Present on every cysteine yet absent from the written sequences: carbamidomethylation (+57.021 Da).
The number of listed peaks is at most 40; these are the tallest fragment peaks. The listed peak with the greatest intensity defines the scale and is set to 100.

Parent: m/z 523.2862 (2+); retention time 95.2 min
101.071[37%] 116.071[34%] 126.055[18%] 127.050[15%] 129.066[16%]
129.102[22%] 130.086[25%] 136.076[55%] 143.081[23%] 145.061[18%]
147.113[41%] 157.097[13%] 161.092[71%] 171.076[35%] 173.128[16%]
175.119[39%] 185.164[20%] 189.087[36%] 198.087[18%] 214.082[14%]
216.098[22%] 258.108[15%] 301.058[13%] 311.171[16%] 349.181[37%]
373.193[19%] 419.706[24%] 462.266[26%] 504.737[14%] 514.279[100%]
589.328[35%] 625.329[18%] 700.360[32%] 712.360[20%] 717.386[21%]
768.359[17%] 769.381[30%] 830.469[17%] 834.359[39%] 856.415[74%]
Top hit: QSLQTNNIK [secure]
Modified residues: none
Calculated mass: 1044.5564 Da
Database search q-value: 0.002
Residues the ladder does not order: Q1-S2, T5-I8
Annotation: 101.071 a1 | 129.102 y1-H2O | 130.086 y1-NH3 | 147.113 y1 | 198.087 b2-H2O | 216.098 b2 | 311.171 b3-H2O | 514.279 precursor-H2O^2 | 589.328 y5 | 700.360 y6-NH3 | 717.386 y6 | 768.359 b7-H2O | 830.469 y7

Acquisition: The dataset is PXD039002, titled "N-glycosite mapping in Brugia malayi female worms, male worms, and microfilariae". The sample was obtained from Brugia malayi. Experimental condition: material: whole worms; time: adult male; treatment: PNGase F deglycosylation in 18O water; extract: total tryptic peptides (no enrichment). Enzyme: trypsin. Instrument = Q Exactive.